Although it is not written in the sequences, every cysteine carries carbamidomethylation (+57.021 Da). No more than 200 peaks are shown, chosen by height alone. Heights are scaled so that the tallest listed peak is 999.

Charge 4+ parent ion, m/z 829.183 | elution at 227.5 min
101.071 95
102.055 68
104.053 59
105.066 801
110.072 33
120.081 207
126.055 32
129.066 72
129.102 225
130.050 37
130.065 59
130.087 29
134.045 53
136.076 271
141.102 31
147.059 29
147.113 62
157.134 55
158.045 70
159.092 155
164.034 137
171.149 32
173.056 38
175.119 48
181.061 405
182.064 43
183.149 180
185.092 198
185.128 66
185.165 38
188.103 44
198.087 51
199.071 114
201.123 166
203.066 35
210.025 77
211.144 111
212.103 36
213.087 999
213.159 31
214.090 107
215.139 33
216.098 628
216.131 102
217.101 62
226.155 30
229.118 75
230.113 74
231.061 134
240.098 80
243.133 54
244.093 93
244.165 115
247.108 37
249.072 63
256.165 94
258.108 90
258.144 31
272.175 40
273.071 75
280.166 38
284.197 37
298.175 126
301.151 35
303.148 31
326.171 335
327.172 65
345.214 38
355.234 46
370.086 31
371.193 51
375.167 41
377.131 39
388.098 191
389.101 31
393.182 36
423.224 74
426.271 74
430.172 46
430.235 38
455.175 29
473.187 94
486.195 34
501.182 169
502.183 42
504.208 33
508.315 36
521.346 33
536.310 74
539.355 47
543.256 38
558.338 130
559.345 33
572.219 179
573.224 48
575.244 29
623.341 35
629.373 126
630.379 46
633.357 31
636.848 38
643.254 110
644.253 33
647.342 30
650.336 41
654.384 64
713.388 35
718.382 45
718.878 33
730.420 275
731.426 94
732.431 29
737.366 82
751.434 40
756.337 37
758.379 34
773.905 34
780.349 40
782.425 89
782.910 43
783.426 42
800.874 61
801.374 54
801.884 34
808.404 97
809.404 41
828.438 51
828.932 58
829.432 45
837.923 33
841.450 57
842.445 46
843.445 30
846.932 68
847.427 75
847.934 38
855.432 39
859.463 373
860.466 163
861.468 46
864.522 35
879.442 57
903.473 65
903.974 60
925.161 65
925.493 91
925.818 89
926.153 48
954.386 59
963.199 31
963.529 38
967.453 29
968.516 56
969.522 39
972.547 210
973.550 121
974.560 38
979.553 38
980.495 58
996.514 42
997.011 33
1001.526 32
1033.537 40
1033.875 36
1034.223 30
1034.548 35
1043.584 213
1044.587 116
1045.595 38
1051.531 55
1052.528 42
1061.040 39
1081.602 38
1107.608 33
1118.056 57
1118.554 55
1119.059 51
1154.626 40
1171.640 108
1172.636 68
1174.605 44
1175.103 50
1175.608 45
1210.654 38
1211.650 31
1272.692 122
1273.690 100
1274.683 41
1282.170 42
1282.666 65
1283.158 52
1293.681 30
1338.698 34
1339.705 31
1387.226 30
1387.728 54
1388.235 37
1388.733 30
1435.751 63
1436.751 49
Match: SQPDLPISKIDQWLEQYTQAIETAGRTPK
Match confidence: confident
Competing matches: nothing close
Share of listed intensity explained: 46%; Bonds covered: 21 of 28; From protein: Lymphocyte-specific protein 1 (LSP1, P33241)
Peak identities:
147.113	y1
244.165	y2
345.214	y3
558.338	y5
629.373	y6
730.420	y7
859.463	y8
430.235	y8++
972.547	y9
1043.584	y10
1171.640	y11
1272.692	y12
636.848	y12++
1435.751	y13
718.382	y13++
846.932	y15++
903.473	y16++
996.514	y17++
1118.056	y19++
1174.605	y20++
1282.170	y22++
1338.698	y23++
1387.226	y24++
925.161	y24+++
1033.537	y27+++
216.098	b2
129.102	y1-H2O
130.087	y1-NH3
226.155	y2-H2O
713.388	y7-NH3
841.450	y8-H2O
1154.626	y11-NH3
837.923	y15-H2O++
1051.531	y18-H2O++
198.087	b2-H2O
199.071	b2-NH3
188.103	a2
212.103	int TAG-H2O
230.113	int TAG
280.166	int PIS-H2O
298.175	int PIS
301.151	int TQA
326.171	int PDL
371.193	int LEQ
423.224	int PDLP
426.271	int PISK
430.172	int DQW
536.310	int PDLPI
539.355	int PISKI
543.256	int IDQW
623.341	int PDLPIS
654.384	int PISKID
101.071	Imm-Q
102.055	Imm-E
136.076	Imm-Y
159.092	Imm-W
217.101	b2 isotope
327.172	int PDL isotope
559.345	y5 isotope
630.379	y6 isotope
718.878	y13++ isotope
731.426	y7 isotope
732.431	y7 2nd isotope
847.427	y15++ isotope
847.934	y15++ 2nd isotope
860.466	y8 isotope
861.468	y8 2nd isotope
903.974	y16++ isotope
925.493	y24+++ isotope
973.550	y9 isotope
974.560	y9 2nd isotope
997.011	y17++ isotope
1033.875	y27+++ isotope
1044.587	y10 isotope
1045.595	y10 2nd isotope
1118.554	y19++ isotope
1119.059	y19++ 2nd isotope
1172.636	y11 isotope
1175.103	y20++ isotope
1175.608	y20++ 2nd isotope
1273.690	y12 isotope
1274.683	y12 2nd isotope
1282.666	y22++ isotope
1283.158	y22++ 2nd isotope
1387.728	y24++ isotope
1388.235	y24++ 2nd isotope
1388.733	y24++ 3rd isotope
1436.751	y13 isotope

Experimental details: Species: Homo sapiens. Sample conditions: material: peripheral blood mononuclear cells; treatment: inflammatory stimulation plus dexamethasone; extract: nuclear proteins; method: Q Exactive LC-MS/MS. Enzyme used for proteolysis: trypsin. How were the ions fragmented? By HCD.